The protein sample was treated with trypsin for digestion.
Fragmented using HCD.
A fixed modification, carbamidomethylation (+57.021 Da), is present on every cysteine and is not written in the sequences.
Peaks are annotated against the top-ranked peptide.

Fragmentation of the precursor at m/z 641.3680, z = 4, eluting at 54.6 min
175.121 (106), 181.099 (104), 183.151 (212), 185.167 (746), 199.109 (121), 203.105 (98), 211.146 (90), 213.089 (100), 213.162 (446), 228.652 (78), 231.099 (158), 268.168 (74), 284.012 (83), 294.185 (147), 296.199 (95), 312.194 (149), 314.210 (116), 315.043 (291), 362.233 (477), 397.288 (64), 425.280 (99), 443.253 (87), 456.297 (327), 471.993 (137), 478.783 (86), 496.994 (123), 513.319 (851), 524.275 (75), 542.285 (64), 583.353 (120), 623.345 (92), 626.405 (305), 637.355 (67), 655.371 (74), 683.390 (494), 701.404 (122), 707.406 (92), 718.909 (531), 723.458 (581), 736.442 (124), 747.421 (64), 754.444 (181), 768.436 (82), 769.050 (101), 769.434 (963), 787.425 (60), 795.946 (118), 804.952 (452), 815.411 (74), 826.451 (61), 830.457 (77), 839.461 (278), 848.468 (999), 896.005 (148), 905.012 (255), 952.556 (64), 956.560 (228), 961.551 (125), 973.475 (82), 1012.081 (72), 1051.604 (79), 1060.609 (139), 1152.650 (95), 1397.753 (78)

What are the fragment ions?
ion	m/z
y1 +R	175.121
y4 +PLA	456.297
y4++	228.652
y5 +G	513.319
y6 +L	626.405
y7 +P	723.458
y7++	362.233
y12	1152.650
y14++ +GR	683.390
y15++ +A	718.909
y16++ +T	769.434
y17++ +A	804.952
y18++ +S	848.468
y19++ +L	905.012
y20++ +L	961.551
y21++ +T	1012.081
y22++ +P	1060.609
y22+++	707.406
b2 +LV	213.162
b3 +T	314.210
b4 +Q[Deamidated]	443.253
b7 +PTL	754.444
y17-H2O++	795.946
y18-H2O++	839.461
y19-H2O++	896.005
y20-H2O++	952.556
y22-H2O++	1051.604
b3-H2O	296.199
b6-H2O	623.345
a2	185.167
internal-PT-H2O	181.099
internal-PL-CO	183.151
internal-PT	199.109
internal-TQ[Deamidated]-CO	203.105
internal-PL	211.146
internal-TQ[Deamidated]-H2O	213.089
internal-TQ[Deamidated]	231.099
internal-PLG	268.168
internal-PTL-H2O	294.185
internal-PTL	312.194
internal-PTLL	425.280
internal-PTLLSA	583.353

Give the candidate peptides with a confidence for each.
LVTQ[Deamidated]PTLLSATAGRPSGSTPLGPLAR
ID confidence: 0.99

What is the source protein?
AT-rich interactive domain-containing protein 3B (ARID3B, Q8IVW6), residues 46 to 71.

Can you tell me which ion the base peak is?
That's y18++ at m/z 848.468, in other words the last 18 residues (SATAGRPSGSTPLGPLAR), charge 2+.